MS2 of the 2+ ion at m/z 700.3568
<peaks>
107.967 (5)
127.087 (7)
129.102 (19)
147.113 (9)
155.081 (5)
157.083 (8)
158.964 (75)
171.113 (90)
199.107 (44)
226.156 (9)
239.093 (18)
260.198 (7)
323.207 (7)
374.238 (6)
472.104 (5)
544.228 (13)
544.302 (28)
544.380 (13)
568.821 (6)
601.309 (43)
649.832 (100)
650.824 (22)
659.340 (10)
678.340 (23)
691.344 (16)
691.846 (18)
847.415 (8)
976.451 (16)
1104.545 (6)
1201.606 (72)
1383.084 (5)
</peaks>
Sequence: TPPKEEQSENLK (99%)
Calculated monoisotopic mass: 1398.6991 Da | Precursor mass error: -0.0 ppm | Bond coverage: 8 of 11 | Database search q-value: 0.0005 | Source protein: Protein odr-4 homolog (ODR4, Q5SWX8) | Location: 47-58 | Species: Homo sapiens | Measured neutral mass: 1398.699 Da
Assignments: 649.832 -> y11^2+, 171.113 -> a2, 1201.606 -> y10, 199.107 -> b2, 601.309 -> y10^2+, 129.102 -> y1-18, 691.846 -> prec-17^2+, 976.451 -> y8, 691.344 -> prec-18^2+, 147.113 -> y1, 226.156 -> int. PK, 847.415 -> y7, 323.207 -> int. PPK, 260.198 -> y2, 374.238 -> y3, 1104.545 -> y9

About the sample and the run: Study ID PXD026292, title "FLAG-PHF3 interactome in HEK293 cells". The sample was obtained from Homo sapiens. Recorded for this sample: strain: HEK293T; material: cells (anti-FLAG immunoprecipitate); time: 48 h after transfection; extract: glycine eluate, trypsin digest. For digestion, trypsin was used. Fragmentation was carried out by HCD, with Q Exactive as the instrument.